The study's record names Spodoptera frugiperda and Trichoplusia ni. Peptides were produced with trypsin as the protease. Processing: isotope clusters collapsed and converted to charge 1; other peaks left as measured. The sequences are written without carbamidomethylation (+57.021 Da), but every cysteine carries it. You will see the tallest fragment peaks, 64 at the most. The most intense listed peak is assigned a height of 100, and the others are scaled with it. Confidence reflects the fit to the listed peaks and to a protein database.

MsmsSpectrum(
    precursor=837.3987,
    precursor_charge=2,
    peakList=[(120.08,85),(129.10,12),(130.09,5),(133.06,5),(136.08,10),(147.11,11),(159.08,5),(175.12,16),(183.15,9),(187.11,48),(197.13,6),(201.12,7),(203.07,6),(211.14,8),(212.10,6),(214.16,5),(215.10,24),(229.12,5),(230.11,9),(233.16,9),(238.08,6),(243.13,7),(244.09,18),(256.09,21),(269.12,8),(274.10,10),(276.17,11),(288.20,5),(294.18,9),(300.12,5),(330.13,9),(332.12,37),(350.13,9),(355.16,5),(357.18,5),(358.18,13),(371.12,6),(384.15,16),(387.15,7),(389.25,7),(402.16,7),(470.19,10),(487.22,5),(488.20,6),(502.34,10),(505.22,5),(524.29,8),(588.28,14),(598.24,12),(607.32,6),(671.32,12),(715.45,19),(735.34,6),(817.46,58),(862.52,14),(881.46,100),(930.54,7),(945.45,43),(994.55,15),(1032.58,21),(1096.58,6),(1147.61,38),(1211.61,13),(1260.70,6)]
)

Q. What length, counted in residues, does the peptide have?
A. Length: 14 residues.

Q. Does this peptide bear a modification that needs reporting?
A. Yes, the peptide carries oxidation on M10 and oxidation on M11.

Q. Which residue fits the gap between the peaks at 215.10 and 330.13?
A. Difference 115.03, in line with aspartate (D) (residue mass 115.03).

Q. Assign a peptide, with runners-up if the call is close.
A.
  DVDGTQIPIM(+15.99)M(+15.99)FFK [0.99]

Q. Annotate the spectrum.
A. F immonium (120.08), y1-H2O+ (129.10), y1-NH3+ (130.09), y1+ (147.11), a2+ (187.11), b2+ (215.10), int. DGT-H2O (256.09), int. DGT (274.10), y2+ (294.18), b3+ (330.13), int. PIM(+15.99) (358.18), b4+ (387.15), int. DGTQ (402.16), b5-H2O+ (470.19), b5+ (488.20), int. PIM(+15.99)M(+15.99) (505.22), y4-CH4SO+ (524.29), y4+ (588.28), b6-H2O+ (598.24), y5-CH4SO+ (671.32), y7-CH4SO+ (881.46), y7+ (945.45), y8-CH4SO+ (994.55)

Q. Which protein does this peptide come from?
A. Translationally-controlled tumor protein homolog (LOC126911574, V5NCU4, Spodoptera frugiperda), residues 151 to 164 (not unique: other genes encoding it, 1).

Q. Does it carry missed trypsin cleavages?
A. No, none.

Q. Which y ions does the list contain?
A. y1, y2, y4 and y7.